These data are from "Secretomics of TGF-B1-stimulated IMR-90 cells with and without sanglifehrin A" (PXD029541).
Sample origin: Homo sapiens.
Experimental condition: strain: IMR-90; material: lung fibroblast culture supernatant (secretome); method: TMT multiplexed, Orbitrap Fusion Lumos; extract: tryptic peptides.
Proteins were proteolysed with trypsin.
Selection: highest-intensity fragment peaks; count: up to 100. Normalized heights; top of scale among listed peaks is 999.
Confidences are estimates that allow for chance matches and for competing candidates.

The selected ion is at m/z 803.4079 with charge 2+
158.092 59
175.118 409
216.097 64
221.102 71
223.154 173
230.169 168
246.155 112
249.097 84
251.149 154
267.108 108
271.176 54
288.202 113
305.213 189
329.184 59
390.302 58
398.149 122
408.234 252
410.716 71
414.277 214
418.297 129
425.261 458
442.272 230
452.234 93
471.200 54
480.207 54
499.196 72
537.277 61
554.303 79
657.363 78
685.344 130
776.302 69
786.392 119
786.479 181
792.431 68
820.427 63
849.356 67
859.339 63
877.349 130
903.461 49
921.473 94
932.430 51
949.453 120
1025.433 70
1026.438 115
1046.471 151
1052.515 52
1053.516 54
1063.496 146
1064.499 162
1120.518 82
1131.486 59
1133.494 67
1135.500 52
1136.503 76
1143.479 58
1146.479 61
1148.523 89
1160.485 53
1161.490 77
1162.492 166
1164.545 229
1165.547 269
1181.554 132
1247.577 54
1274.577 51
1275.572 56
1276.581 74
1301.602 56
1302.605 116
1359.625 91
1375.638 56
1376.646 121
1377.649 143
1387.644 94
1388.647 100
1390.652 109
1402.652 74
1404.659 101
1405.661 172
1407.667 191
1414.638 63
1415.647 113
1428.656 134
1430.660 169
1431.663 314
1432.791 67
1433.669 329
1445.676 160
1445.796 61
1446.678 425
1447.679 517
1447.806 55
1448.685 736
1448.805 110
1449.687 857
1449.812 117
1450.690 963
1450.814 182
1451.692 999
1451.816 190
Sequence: [TMTpro]-HTNYTMEHIR
Conf.: firm, 99%
Chemical formula: C63[13C]7H109N19[15N]2O20S | Theoretical neutral mass: 1604.8054 Da | Error: -2.6 ppm | Neutral mass: 1604.801 Da | Residues whose order the peaks leave open: none
Fragment matches:
- y1-NH3, 158.092
- y1, 175.118
- y2-NH3, 271.176
- y2, 288.202
- intact tag, 305.213
- int(MEH), 398.149
- y3-NH3, 408.234
- a1, 414.277
- y3, 425.261
- b1, 442.272
- b5-H2O(2+), 452.234
- int(TNYT), 480.207
- int(TMEH), 499.196
- y4-NH3, 537.277
- y4, 554.303
- b3, 657.363
- y5, 685.344
- y6, 786.392
- a4, 792.431
- b4, 820.427
- b5-H2O, 903.461
- b5, 921.473
- y7-NH3, 932.430
- y7, 949.453
- y8-NH3, 1046.471
- b6, 1052.515
- b6 iso1, 1053.516
- y8, 1063.496
- y8 iso1, 1064.499
- y9, 1164.545
- y9 iso1, 1165.547
- b7, 1181.554